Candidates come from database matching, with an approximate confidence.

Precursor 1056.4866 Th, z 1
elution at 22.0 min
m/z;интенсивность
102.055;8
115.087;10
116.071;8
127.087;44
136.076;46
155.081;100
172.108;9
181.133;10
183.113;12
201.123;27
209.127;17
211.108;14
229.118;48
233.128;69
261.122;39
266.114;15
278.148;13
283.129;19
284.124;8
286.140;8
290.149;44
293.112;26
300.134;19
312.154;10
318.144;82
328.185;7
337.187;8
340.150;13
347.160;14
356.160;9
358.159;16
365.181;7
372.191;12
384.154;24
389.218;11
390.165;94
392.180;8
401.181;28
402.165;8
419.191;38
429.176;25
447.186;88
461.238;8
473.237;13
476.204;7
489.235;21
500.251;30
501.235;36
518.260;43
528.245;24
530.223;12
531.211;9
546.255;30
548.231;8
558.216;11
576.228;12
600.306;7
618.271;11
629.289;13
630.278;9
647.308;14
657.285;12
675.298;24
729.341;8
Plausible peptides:
#1 GPYEVEVTY, probability 0.99
Modifications: none; Chemical formula: C49H69N9O17; Monoisotopic mass: 1055.4811 Da; Precursor error: -1.7 ppm; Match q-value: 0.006; Order taken from the database: G1-P2, T8-Y9
Assigned peaks: y2 = 283.129; b2 = 155.081; b3 = 318.144; b4 = 447.186; b5 = 546.255; b6 = 675.298; b4-H2O = 429.176; b5-H2O = 528.245; b6-H2O = 657.285; a2 = 127.087; a3 = 290.149; a4 = 419.191; a5 = 518.260; internal-VEV = 328.185; internal-EVE-H2O = 340.150; internal-EVE = 358.159; internal-PYE = 390.165; internal-YEV = 392.180; internal-PYEV = 489.235; immonium E = 102.055; immonium Y = 136.076

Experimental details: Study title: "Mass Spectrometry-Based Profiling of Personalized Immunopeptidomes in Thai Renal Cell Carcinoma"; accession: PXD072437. The material is from Homo sapiens. Sample conditions: material: kidney tumour tissue; clinical group: renal cell carcinoma; extract: HLA class I immunopeptides (W6/32 immunoprecipitation); fraction: 2. Digestion: none; peptides measured without protease treatment. MS instrument: Q Exactive HF.